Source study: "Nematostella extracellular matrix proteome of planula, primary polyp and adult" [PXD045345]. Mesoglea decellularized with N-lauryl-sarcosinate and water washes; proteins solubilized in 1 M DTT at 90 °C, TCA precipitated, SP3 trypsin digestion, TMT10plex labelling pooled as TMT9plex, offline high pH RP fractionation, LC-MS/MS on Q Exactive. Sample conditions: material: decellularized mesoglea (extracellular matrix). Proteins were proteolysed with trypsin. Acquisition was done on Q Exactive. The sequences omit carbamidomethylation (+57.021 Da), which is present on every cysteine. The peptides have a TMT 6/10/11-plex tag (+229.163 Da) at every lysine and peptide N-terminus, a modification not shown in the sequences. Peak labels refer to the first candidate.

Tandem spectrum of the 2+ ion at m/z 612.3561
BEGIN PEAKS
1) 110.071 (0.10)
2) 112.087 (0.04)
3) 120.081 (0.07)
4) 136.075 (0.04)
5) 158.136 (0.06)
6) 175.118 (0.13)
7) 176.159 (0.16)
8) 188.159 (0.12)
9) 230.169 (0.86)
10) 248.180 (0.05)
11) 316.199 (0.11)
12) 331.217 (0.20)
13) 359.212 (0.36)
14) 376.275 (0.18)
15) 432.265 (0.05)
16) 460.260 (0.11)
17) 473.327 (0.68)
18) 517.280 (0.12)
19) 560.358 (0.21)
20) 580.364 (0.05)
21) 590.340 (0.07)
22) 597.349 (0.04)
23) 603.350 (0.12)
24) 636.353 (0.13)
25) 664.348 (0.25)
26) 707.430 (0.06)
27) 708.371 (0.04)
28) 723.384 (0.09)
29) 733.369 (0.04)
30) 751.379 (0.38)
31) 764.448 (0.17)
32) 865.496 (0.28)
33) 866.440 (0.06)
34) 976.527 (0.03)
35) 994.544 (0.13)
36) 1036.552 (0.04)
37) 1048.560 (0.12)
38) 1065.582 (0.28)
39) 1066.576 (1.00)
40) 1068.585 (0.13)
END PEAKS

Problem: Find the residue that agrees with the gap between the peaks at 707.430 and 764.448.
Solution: They sit 57.018 apart, and that matches glycine (G) (residue mass 57.021).

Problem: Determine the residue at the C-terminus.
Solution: Lysine, symbol K.

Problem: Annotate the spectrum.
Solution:
* 120.08 = imm F
* 230.17 = whole tag
* 331.22 = a1
* 359.21 = b1
* 376.28 = y1
* 432.27 = a2
* 460.26 = b2
* 473.33 = y2
* 517.28 = b3
* 560.36 = y3
* 603.35 = p-H2O++
* 636.35 = a4
* 664.35 = b4
* 707.43 = y4
* 723.38 = a5
* 733.37 = b5-H2O
* 751.38 = b5
* 764.45 = y5
* 865.50 = y6

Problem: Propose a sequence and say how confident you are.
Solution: ETGFSPK [near certain]

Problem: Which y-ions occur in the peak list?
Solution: y1, y2, y3, y4, y5 and y6.

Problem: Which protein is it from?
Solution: EF-hand domain-containing protein (NEMVEDRAFT_v1g186732, A7S7U9), residues 20 to 26.